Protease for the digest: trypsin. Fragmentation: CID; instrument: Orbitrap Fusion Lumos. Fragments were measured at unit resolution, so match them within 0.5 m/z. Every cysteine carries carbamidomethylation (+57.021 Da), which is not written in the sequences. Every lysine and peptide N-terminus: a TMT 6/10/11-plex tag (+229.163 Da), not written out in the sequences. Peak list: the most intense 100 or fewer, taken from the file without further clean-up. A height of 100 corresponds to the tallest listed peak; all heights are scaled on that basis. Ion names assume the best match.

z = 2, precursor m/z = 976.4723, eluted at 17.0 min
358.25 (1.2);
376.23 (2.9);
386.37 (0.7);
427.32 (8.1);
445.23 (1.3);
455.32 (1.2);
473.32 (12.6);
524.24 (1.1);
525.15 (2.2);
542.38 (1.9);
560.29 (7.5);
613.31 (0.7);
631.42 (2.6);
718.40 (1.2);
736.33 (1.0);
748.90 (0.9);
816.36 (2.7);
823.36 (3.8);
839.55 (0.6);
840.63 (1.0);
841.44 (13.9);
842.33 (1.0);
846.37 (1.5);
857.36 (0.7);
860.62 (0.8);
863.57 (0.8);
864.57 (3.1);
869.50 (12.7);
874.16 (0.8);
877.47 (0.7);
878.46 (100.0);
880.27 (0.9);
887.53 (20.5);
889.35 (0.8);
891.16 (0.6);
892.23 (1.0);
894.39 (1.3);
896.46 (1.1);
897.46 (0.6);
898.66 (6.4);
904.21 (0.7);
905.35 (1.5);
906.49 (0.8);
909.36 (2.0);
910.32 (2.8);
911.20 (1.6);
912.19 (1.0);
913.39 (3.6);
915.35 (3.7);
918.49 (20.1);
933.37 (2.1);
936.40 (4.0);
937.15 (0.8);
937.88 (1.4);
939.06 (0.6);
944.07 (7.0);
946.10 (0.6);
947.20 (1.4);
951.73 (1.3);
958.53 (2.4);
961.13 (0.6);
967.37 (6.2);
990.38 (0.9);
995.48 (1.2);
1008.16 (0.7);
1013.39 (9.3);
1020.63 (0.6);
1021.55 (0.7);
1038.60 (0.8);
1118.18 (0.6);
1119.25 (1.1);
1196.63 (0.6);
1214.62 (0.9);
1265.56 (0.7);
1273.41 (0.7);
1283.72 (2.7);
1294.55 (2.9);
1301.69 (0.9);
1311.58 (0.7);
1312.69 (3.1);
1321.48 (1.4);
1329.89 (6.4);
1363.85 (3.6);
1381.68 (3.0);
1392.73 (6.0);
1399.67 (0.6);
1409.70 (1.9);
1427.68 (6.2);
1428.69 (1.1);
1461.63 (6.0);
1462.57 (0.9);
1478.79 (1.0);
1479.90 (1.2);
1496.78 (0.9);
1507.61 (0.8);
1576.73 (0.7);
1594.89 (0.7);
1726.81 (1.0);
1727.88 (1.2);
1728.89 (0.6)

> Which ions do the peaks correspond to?
y1 +K (376.23); y2 +P (473.32); y3 +S (560.29); y4 +A (631.42); y6 +PL (841.44); y11 (1427.68); b2 +QS[Phospho] (525.15); b5 +PGH (816.36); b10 (1392.73); y6-H2O (823.36); y8-H3PO4 (1038.60); y10-H2O (1312.69); y11-H3PO4 (1329.89); b2-H3PO4 (427.32); b3-H3PO4 (524.24); b5-H3PO4 (718.40); b6-H3PO4 (846.37); b7-H3PO4 (1013.39); b10-H3PO4 (1294.55); b11-H3PO4 (1381.68); b11-H2O (1461.63); precursor-H2O++ (967.37); y6 M+1 (842.33); y11 M+1 (1428.69)

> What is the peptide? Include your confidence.
QS[Phospho]PGHQS[Phospho]PLASPK [99%]

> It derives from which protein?
Zinc finger protein 687 (ZNF687, Q8N1G0), residues 265 to 277.

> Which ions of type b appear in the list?
b2, b5 and b10.

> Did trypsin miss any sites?
Zero.

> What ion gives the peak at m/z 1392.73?
The signal at m/z 1392.73 corresponds to b10, namely the first 10 residues (QSPGHQSPLA), charge 1+.